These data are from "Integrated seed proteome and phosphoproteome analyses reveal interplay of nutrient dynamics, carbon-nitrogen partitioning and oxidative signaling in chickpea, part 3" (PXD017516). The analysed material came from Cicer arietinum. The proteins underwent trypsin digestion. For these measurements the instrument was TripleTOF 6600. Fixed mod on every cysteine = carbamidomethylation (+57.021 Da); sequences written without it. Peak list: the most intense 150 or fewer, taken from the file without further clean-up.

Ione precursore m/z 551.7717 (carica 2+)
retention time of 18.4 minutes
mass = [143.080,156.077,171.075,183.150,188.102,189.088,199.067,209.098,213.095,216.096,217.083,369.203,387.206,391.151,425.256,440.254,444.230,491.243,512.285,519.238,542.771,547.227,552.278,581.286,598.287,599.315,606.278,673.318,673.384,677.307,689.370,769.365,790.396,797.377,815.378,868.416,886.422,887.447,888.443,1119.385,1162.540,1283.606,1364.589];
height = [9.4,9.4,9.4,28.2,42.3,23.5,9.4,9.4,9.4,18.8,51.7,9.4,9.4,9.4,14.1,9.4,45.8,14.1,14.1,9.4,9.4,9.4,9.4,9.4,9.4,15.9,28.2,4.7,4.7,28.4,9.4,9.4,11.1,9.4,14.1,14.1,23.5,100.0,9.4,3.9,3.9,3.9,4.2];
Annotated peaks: 188.102 = a2; 216.096 = b2; 444.230 = y9^2; 491.243 = y5; 542.771 = parent-18^2; 606.278 = y6; 677.307 = y7; 790.396 = y8; 887.447 = y9; 888.443 = y9+i
Ranked matches:
* NTPLADAEGSK | secure, 99%
PTMs: none; Calculated monoisotopic mass: 1101.5302 Da; Precursor error: -1.2 ppm; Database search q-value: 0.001; Source protein: non-specific serine/threonine protein kinase (LOC101491445, A0A1S2Z7S2); Order not fixed by the main ion series: N1-T2, A7-K11